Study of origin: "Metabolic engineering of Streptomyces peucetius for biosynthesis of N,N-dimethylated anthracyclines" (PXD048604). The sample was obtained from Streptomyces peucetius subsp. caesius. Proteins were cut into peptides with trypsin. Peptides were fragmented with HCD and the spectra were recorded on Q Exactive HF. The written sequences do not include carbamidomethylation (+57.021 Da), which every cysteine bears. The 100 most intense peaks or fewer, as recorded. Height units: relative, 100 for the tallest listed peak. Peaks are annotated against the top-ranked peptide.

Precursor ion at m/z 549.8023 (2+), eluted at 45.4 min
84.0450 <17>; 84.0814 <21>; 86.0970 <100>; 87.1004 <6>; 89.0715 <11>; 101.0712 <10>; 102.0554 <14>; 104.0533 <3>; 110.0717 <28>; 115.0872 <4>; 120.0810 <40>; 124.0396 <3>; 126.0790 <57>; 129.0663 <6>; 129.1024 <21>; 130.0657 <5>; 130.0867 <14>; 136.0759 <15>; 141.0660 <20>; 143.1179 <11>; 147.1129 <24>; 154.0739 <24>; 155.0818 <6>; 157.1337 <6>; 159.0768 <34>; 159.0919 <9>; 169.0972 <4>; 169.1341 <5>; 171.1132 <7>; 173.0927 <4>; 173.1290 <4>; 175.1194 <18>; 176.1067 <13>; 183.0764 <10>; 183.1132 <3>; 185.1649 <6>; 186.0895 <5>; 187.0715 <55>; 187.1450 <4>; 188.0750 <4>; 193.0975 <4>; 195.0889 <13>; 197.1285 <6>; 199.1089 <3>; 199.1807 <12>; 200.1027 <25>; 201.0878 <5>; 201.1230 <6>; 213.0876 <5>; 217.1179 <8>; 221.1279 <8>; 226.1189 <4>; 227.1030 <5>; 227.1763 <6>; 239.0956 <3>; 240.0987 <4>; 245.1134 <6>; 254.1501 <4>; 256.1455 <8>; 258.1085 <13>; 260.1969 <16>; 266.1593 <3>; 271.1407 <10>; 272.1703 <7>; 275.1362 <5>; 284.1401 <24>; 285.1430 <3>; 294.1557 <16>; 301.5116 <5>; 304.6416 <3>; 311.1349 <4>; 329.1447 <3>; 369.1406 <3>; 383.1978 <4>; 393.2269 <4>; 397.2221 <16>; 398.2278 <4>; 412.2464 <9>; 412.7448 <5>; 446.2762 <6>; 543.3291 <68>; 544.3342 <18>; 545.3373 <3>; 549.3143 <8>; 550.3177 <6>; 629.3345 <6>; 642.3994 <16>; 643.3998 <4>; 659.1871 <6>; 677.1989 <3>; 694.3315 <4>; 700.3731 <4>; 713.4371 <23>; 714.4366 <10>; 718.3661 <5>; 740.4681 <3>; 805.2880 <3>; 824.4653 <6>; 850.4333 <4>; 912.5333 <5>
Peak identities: 84.05 (immonium E-H2O), 84.08 (immonium K-NH3), 86.10 (immonium L/I), 87.10 (immonium L/I isotope), 101.07 (immonium Q), 102.06 (immonium E), 129.10 (y1-H2O), 130.09 (y1-NH3), 147.11 (y1), 159.08 (a2), 159.09 (immonium W), 187.07 (b2), 188.08 (b2 isotope), 240.10 (b3-H2O), 258.11 (b3), 260.20 (y2), 271.14 (int. AQA), 311.13 (int. EAQ-H2O), 329.14 (int. EAQ), 369.14 (b4-NH3), 397.22 (int. PWL), 398.23 (int. PWL isotope), 446.28 (y3), 543.33 (y4), 544.33 (y4 isotope), 545.34 (y4 2nd isotope), 642.40 (y5), 643.40 (y5 isotope), 713.44 (y6), 714.44 (y6 isotope), 824.47 (y7-NH3), 912.53 (y8)
Candidate peptides:
* GEAQAVPWLK, almost certain, 99%
Molecular formula: C51H79N13O14
Precursor error: +2.8 ppm
Explained intensity: 49%
Bond coverage: 8 of 9
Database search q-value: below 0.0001
From protein: DNA topoisomerase 1 (topA, A0ABY6I9D3)
Taxon: Streptomyces peucetius
Observed mass: 1097.590 Da